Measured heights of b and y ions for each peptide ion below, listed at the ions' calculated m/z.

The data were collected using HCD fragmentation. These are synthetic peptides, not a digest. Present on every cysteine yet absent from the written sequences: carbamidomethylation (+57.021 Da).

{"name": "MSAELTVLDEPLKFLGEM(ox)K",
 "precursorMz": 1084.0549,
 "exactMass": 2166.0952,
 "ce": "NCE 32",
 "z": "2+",
 "mz": [1078.597,740.365,419.159,1435.750,1322.666,633.291,1635.866,593.296,1534.819,290.117,480.212,1207.639,294.148,818.437,219.080,147.113],
 "intensity": [100,75,71,61,48,44,43,43,40,40,37,34,29,28,25,25],
 "assignment": ["y9+","y6+","b4+","y12+","y11+","b6+","y14+","y5+","y13+","b3+","y4+","y10+","y2+","y14++","b2+","y1+"]}

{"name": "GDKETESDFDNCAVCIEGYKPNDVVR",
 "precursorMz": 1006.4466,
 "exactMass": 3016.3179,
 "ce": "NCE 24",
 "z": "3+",
 "mz": [699.378,1294.573,1179.528,1078.499,947.451,660.284,430.193,725.361,1359.094,373.256,1176.601,1047.558,1136.012,1244.049,862.342,1004.964,301.151,524.283,1124.438,531.241,827.473,588.804,1568.617,890.429,175.119,1449.715,774.896,747.316,990.537],
 "intensity": [100,91,82,72,59,51,49,47,45,44,40,40,39,36,34,34,33,28,28,26,25,22,22,22,22,21,21,15,14],
 "assignment": ["y6+","y22++","y20++","y18++","y16++","b6+","b4+","y12++","y23++","y3+","y10+","y9+","y19++","y21++","b8+","y17++","b3+","y9++","b10+","b5+","y7+","y10++","b14+","y15++","y1+","y12+","y13++","b7+","y8+"]}

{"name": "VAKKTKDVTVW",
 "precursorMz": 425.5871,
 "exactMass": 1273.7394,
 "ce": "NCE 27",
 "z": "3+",
 "mz": [535.832,205.097,486.298,435.774,870.541,304.166,971.588,171.113,588.343,386.240,771.472,552.824,528.350,299.208],
 "intensity": [100,88,57,14,12,11,10,9,6,5,4,2,2,1],
 "assignment": ["b10++","y1+","b9++","b8++","b8+","y2+","b9+","b2+","y10++","b7++","b7+","y9++","b5+","b3+"]}

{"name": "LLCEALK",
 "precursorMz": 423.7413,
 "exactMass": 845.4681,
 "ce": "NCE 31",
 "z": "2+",
 "mz": [620.307,733.391,147.113,227.175,331.234,460.277,260.197,587.286,367.199,387.206],
 "intensity": [100,52,25,14,12,10,7,4,3,2],
 "assignment": ["y5+","y6+","y1+","b2+","y3+","y4+","y2+","b5+","y6++","b3+"]}

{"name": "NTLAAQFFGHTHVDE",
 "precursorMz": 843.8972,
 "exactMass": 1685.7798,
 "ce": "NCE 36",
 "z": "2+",
 "mz": [216.098,329.182,499.215,600.262,794.343,400.219,941.411,1088.480,1287.575,737.321,1358.612,148.060,263.087,471.256,1471.696,1216.538,362.156,1188.580,746.383,1325.639],
 "intensity": [100,49,31,28,27,24,21,18,16,15,15,7,6,6,5,3,2,2,1,1],
 "assignment": ["b2+","b3+","y4+","y5+","y7+","b4+","y8+","y9+","y11+","y6+","y12+","y1+","y2+","b5+","y13+","y10+","y3+","b11+","b7+","b12+"]}

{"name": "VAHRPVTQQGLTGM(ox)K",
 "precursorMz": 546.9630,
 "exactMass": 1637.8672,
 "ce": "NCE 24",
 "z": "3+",
 "mz": [734.888,622.323,666.359,770.407,509.283,445.254,171.113,750.381,147.113,588.308,308.172,452.217,537.794,673.370,464.273,330.701,381.224,594.336,660.394,746.888,565.301,351.170],
 "intensity": [100,42,40,34,28,24,18,18,17,17,16,15,12,12,11,10,10,9,8,8,8,6],
 "assignment": ["y13++","y6+","y12++","y14++","b9++","b8++","b2+","y7+","y1+","y11++","b3+","y4+","b10++","b13++","b4+","b6++","b7++","b11++","b6+","b14++","y5+","y3+"]}

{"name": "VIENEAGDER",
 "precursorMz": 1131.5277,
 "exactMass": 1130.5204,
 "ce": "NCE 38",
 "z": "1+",
 "mz": [304.162,175.119,213.160,547.247,790.333,342.202,585.288,456.245,476.210,676.290,419.188,919.375,1032.459,828.373],
 "intensity": [100,40,18,15,8,6,5,3,3,3,3,1,1,1],
 "assignment": ["y2+","y1+","b2+","y5+","y7+","b3+","b5+","b4+","y4+","y6+","y3+","y8+","y9+","b8+"]}

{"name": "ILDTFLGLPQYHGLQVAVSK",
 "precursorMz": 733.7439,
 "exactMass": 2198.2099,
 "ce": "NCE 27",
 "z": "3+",
 "mz": [748.915,987.028,663.862,805.457,878.991,227.175,929.515,1326.716,590.318,342.202,1043.570,720.404,234.145,443.250,938.542,703.403,801.483,404.250,1101.605,333.213,760.424,873.508,1496.822,503.319,147.113,1229.664,615.336,631.377,744.461],
 "intensity": [100,95,90,74,38,33,27,23,20,19,18,16,11,10,8,7,6,6,4,4,4,3,3,3,2,2,2,1,1],
 "assignment": ["y14++","y18++","y12++","y15++","y16++","b2+","y17++","y12+","b5+","b3+","y19++","y13++","y2+","b4+","y9+","b6+","y8+","y4+","y10+","y3+","b7+","b8+","y14+","y5+","y1+","y11+","y11++","y6+","y7+"]}

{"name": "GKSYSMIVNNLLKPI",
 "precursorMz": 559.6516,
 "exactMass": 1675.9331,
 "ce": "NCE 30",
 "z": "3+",
 "mz": [229.155,767.376,654.292,470.334,132.102,357.250,811.504,866.444,1094.530,583.418,186.124,1320.698,980.487],
 "intensity": [100,39,30,24,23,22,15,12,11,8,7,6,6],
 "assignment": ["y2+","b7+","b6+","y4+","y1+","y3+","y7+","b8+","b10+","y5+","b2+","b12+","b9+"]}

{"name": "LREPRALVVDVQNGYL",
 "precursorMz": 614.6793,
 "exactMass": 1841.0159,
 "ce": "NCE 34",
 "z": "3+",
 "mz": [575.341,688.904,624.875,132.102,295.165,399.235,468.293,517.827,774.436,270.192,418.759,745.926,326.698],
 "intensity": [100,35,19,12,9,6,5,4,4,2,1,1,1],
 "assignment": ["b10++","b12++","b11++","y1+","y2+","b3+","b8++","b9++","b14++","b2+","b7++","b13++","b5++"]}